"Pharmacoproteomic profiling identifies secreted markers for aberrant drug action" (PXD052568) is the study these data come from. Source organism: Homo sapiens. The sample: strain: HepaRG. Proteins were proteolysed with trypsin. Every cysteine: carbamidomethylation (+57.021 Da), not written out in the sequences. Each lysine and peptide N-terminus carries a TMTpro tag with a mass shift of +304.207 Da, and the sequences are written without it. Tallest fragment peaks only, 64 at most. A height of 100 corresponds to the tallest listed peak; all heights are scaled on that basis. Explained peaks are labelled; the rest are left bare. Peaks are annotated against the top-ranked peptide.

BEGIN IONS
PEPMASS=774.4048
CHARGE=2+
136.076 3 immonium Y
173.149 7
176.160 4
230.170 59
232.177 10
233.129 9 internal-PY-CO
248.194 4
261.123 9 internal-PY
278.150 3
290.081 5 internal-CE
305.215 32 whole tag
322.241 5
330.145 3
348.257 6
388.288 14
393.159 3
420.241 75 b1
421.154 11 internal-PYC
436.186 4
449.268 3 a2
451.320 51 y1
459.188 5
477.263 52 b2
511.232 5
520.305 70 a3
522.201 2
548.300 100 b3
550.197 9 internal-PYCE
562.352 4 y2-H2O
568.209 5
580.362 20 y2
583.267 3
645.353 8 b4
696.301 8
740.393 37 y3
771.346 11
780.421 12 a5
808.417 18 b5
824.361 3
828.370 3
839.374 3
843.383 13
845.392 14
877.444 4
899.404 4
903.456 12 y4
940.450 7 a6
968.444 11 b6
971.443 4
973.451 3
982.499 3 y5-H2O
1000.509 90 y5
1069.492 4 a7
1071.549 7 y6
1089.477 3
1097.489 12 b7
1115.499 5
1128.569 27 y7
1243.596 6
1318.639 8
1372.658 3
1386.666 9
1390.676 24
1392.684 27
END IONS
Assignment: DGAPYCEK (99%)
Chemical formula: C55[13C]14H108N12[15N]4O21S
Intensity explained: 70%
Bond coverage: 7 of 7
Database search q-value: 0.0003
Protein: Actin-binding LIM protein 1 (ABLIM1, O14639)
Position in protein: 268-275
Organism: Homo sapiens
Measured neutral mass: 1546.795 Da
Order taken from the database: none